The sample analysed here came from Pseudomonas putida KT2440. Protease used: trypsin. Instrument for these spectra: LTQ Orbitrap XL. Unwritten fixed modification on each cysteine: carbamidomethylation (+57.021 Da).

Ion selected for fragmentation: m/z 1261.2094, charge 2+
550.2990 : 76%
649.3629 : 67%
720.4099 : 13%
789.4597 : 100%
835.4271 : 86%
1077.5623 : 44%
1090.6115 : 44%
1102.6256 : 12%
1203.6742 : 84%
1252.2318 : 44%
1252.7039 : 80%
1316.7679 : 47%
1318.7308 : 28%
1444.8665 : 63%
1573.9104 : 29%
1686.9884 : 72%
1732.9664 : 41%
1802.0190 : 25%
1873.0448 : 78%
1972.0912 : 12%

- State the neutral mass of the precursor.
  2520.404 Da, where the mass equals 2 times (m/z − 1.00728).

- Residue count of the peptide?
  The peptide is 23 residues long.

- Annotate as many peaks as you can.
  m/z 789.4597: y7
m/z 835.4271: b8
m/z 1203.6742: y11
m/z 1252.7039: p-NH3++
m/z 1873.0448: y17
m/z 550.2990: b5
m/z 1686.9884: y15
m/z 649.3629: b6
m/z 1444.8665: y13
m/z 1316.7679: y12
m/z 1090.6115: y20++
m/z 1077.5623: b10
m/z 1732.9664: b16
m/z 1573.9104: y14
m/z 1318.7308: b12
m/z 1802.0190: y16
m/z 720.4099: b7
m/z 1972.0912: y18
m/z 1102.6256: y10

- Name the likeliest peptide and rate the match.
  VIEHAVADLEKITGQKPVVTFAR (confidence 99%)

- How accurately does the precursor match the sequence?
  Referenced to the computed m/z of 1261.2105, the error is -0.9 ppm.